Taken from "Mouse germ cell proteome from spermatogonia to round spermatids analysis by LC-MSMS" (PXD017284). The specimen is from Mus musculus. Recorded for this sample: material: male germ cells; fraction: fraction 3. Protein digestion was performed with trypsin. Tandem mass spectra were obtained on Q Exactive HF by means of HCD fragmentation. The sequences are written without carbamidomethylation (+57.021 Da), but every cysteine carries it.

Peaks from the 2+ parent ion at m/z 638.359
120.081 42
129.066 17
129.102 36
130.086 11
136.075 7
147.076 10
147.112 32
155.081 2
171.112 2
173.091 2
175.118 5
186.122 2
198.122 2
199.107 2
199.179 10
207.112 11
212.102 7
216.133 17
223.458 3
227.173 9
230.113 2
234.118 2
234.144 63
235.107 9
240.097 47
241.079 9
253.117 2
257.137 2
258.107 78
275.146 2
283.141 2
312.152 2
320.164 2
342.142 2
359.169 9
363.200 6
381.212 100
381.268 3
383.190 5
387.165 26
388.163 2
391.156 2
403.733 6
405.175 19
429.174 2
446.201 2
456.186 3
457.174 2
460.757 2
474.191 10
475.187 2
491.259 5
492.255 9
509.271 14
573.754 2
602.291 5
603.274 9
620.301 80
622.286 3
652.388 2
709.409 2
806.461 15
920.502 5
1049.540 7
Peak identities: y1+ +R (175.118) | y5+ (652.388) | y6+ +G (709.409) | y7+ +P (806.461) | y7++ (403.733) | y8+ +N (920.502) | y8++ (460.757) | y9+ +E (1049.540) | b2+ +IL (227.173) | a2+ (199.179)
Candidate peptides:
1. ILENPGHVQLR - very likely
Calculated mass: 1274.7095 Da; Share of listed intensity explained: 8%; Backbone bonds with an ion: 6 of 10; Observed mass: 1274.703 Da